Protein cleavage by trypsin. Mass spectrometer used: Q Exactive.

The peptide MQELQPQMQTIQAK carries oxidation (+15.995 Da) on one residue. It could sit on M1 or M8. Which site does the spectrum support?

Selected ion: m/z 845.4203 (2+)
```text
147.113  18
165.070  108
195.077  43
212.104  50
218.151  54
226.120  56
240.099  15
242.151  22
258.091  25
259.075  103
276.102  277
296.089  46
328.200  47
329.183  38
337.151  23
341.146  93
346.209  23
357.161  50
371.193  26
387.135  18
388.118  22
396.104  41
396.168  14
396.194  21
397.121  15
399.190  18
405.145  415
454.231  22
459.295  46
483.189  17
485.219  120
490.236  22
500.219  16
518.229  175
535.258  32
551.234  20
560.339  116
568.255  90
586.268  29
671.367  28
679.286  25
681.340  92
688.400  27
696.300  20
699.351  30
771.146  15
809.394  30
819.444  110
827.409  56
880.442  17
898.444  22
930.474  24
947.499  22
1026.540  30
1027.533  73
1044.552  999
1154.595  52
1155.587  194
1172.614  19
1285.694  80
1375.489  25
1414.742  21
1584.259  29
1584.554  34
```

M1 is the site: M(+15.99)QELQPQMQTIQAK. Take b2 at 276.102, b3 at 405.145 and y9 at 1044.552: this evidence fits M1 and not M8.

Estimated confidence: very high, 99%
What each peak is: 147.113 [y1], 218.151 [y2], 346.209 [y3], 459.295 [y4], 560.339 [y5], 688.400 [y6], 819.444 [y7], 947.499 [y8], 1044.552 [y9], 1172.614 [y10], 1285.694 [y11], 1414.742 [y12], 276.102 [b2], 405.145 [b3], 518.229 [b4], 328.200 [y3-18], 329.183 [y3-17], 671.367 [y6-17], 930.474 [y8-17], 1026.540 [y9-18], 1027.533 [y9-17], 1154.595 [y10-18], 1155.587 [y10-17], 212.104 [b2-64], 258.091 [b2-18], 259.075 [b2-17], 341.146 [b3-64], 387.135 [b3-18], 388.118 [b3-17], 454.231 [b4-64], 500.219 [b4-18], 490.236 [a4], 226.120 [internal QP], 242.151 [internal LQ], 357.161 [internal PQM], 371.193 [internal QEL], 485.219 [internal QPQM], 586.268 [internal PQMQT], 699.351 [internal PQMQTI]